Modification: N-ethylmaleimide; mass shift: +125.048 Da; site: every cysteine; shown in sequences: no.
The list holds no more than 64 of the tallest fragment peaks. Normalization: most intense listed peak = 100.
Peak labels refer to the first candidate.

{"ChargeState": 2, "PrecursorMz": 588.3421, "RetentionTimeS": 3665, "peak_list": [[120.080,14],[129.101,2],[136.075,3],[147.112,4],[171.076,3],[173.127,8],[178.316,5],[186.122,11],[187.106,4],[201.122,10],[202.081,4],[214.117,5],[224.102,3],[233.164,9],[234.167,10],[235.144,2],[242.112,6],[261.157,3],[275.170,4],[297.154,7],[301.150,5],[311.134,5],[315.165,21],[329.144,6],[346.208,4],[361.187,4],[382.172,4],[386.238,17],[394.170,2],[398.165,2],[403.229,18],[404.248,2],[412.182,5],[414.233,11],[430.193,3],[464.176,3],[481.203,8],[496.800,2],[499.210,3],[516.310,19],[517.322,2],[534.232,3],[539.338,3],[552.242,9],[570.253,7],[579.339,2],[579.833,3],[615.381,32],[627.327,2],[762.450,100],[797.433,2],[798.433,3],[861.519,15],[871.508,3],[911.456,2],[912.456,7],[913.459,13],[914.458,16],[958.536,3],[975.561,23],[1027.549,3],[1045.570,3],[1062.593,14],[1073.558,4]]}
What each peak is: imm. F = 120.080, y1-H2O = 129.101, y1 = 147.112, a2 = 173.127, NV-CO internal = 186.122, b2 = 201.122, SN internal = 202.081, NV internal = 214.117, y3 = 275.170, b3-H2O = 297.154, SNV internal = 301.150, b3 = 315.165, y4 = 346.208, NVF internal = 361.187, a4 = 386.238, y5 = 403.229, b4 = 414.233, y6 = 516.310, precursor-H2O^2+ = 579.339, precursor-NH3^2+ = 579.833, y7 = 615.381, y8 = 762.450, y9 = 861.519, b10 = 958.536, y10 = 975.561, y11-NH3 = 1045.570, y11 = 1062.593
Sequence: LSNVFVIGAGAK [99%]
Theoretical neutral mass: 1174.6710 Da
Error: -1.2 ppm
Share of listed intensity explained: 68%
Bonds covered: 11 of 11
Neutral mass: 1174.670 Da
Order taken from the database: none

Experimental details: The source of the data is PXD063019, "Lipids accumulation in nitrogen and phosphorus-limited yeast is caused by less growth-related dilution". Species listed for the study: Yarrowia lipolytica and Rhodotorula toruloides. Experimental condition: strain: IFO0880; material: cells; method: label-free data-dependent acquisition, Orbitrap Fusion Lumos. For digestion, trypsin was used. The peptide ions were fragmented by HCD.